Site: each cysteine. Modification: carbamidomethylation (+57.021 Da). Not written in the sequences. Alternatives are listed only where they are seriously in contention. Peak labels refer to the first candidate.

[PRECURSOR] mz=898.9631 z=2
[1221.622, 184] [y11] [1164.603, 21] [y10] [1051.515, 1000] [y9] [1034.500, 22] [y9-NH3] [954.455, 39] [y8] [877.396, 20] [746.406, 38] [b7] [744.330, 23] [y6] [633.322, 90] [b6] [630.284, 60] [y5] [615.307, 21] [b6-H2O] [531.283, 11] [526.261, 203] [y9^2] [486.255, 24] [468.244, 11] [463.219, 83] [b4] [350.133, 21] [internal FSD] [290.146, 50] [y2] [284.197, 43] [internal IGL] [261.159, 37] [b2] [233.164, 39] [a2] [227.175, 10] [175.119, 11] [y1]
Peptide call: LFSDIGLPPINPQDDR
Conf.: 99%
Other contenders: n/a
Modified residues: none | Mass error: +0.7 ppm | Bond coverage: 10 of 15 | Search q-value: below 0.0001 | Organism: Pseudomonas putida | Observed mass: 1795.912 Da | Residues the ladder does not order: L1-F2, S3-D4, P9-I10, P12-D14

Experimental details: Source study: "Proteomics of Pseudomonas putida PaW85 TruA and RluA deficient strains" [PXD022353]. Derived from Pseudomonas putida KT2440. Protein digestion was performed with trypsin. Measurements were performed with LTQ Orbitrap XL as the instrument.